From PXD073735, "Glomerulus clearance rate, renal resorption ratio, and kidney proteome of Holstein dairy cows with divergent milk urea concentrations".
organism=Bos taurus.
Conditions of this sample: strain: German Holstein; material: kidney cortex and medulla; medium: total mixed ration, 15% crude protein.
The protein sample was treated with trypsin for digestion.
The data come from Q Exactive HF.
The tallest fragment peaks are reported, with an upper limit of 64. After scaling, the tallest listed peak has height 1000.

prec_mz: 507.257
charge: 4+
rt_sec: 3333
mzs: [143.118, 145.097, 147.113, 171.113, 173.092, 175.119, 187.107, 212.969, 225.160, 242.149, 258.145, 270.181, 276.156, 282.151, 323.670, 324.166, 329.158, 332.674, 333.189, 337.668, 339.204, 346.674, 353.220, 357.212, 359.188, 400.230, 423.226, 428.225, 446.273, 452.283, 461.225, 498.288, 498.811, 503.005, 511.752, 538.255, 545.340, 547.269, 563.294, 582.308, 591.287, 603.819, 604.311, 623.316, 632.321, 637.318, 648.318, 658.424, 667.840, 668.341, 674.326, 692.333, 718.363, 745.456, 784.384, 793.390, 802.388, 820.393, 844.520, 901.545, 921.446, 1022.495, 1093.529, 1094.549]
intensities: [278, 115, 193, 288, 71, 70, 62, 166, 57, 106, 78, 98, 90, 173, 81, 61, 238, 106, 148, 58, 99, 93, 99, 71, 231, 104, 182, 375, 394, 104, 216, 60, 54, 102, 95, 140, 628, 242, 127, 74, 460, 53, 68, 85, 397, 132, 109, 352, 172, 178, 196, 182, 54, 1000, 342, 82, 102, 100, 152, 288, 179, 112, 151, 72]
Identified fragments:
145.097	int TA-CO
147.113	y(1)
173.092	int TA
242.149	int AGI
258.145	y(2)-H2O
276.156	y(2)
329.158	b(3)
337.668	b(6)-H2O(2+)
346.674	b(6)(2+)
400.230	a(4)
423.226	y(3)
428.225	b(4)
461.225	y(7)(2+)
503.005	prec-NH3(4+)
511.752	y(8)(2+)
538.255	y(4)
547.269	y(9)(2+)
563.294	a(5)
591.287	b(5)
623.316	y(11)-H2O(2+)
632.321	y(11)(2+)
637.318	y(5)
667.840	y(12)(2+)
668.341	y(12)(2+) M+1
674.326	b(6)-H2O
692.333	b(6)
718.363	y(13)(2+)
784.384	y(6)
793.390	b(15)-H2O(2+)
802.388	b(15)(2+)
820.393	b(8)
921.446	y(7)
1022.495	y(8)
1093.529	y(9)
Candidates, best first:
1. GRDVYTAGIATHFVDFEK, 99%
PTMs: none; Chemical formula: C92H136N24O28; Monoisotopic mass: 2024.9956 Da; Intensity explained: 50%; Protein match: 3-hydroxyisobutyryl-CoA hydrolase, mitochondrial (HIBCH, Q2HJ73); Organism: Bos taurus; Measured neutral mass: 2024.999 Da; Order taken from the database: G1-D3
Likely interfering peptide: LGVSLVLSAR/2 at m/z 507.82, with b(2) 171.113, y(1) 175.119, b(3) 270.181, y(3) 333.189, b(4) 357.212, y(4) 446.273, y(5) 545.340, y(6) 658.424, y(7) 745.456, y(8) 844.520, y(9) 901.545